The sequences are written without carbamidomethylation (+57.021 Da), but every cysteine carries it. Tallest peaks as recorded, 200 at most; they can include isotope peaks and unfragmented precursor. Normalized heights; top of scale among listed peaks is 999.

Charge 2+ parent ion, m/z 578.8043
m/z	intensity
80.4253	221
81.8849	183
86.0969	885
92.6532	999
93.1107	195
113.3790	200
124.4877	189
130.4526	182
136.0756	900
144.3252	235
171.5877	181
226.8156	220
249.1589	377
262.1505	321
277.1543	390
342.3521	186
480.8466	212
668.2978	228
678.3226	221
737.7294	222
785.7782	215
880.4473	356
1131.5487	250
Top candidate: YLLVSGFDSR
Probability correct: 0.90
PTMs: none; Chemical formula: C53H81N13O16; Theoretical neutral mass: 1155.5924 Da; Precursor error: +1.4 ppm; Bonds covered: 3 of 9; Order not shown by the fragments: Y1-L2, L3-V4, S5-D8, S9-R10
What each peak is: 262.1505: y2, 668.2978: y6, 880.4473: y8, 277.1543: b2, 249.1589: a2, 86.0969: Imm-L/I, 136.0756: Imm-Y

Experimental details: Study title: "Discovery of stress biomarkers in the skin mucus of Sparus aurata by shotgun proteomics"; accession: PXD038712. The sample was obtained from Sparus aurata. Sample details: material: skin mucus; treatment: hypoxia. Protease used: trypsin. The instrument was Q Exactive.